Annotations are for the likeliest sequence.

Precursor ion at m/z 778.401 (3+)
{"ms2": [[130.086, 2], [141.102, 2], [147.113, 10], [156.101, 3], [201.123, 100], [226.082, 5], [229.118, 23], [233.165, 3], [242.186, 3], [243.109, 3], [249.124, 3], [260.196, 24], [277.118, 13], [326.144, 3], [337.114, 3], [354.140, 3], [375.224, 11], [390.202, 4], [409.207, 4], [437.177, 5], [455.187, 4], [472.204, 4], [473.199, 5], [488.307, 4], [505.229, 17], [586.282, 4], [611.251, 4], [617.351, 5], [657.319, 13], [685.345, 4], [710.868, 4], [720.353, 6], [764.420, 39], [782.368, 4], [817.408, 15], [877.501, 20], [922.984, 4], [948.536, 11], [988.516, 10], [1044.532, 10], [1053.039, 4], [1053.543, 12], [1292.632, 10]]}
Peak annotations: y1 (147.11) | y2 (260.20) | y3 (375.22) | y4 (488.31) | y5 (617.35) | y6 (764.42) | y7 (877.50) | y8 (948.54) | y11 (1292.63) | y12(2+) (710.87) | y17(2+) (988.52) | y18(2+) (1053.04) | b2 (229.12) | b4 (472.20) | y1-NH3 (130.09) | y2-H2O (242.19) | y16-NH3(2+) (922.98) | y18-NH3(2+) (1044.53) | b7-H2O (782.37) | a2 (201.12) | int(NQ) (243.11) | int(FE-CO) (249.12) | int(FE) (277.12) | int(IFE) (390.20) | int(ENQT) (473.20) | int(FEID) (505.23)
Suggested sequence: DIENQTVLKDNDAIFEIDIK (almost certain)
Monoisotopic mass: 2332.1798 Da
Source protein: Titin (Ttn, A2ASS6)
Protein positions: 9549-9568
Observed mass: 2332.181 Da
Stretches of unproven order: D1-I2, Q5-L8, D10-D12

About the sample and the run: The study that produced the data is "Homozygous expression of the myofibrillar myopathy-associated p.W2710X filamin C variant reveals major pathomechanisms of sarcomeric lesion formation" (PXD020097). The sample is from Mus musculus. Recorded for this sample: material: soleus muscle fiber sarcoplasm, laser-microdissected; extract: tryptic digest. The proteins were cleaved with trypsin. Spectra from Q Exactive.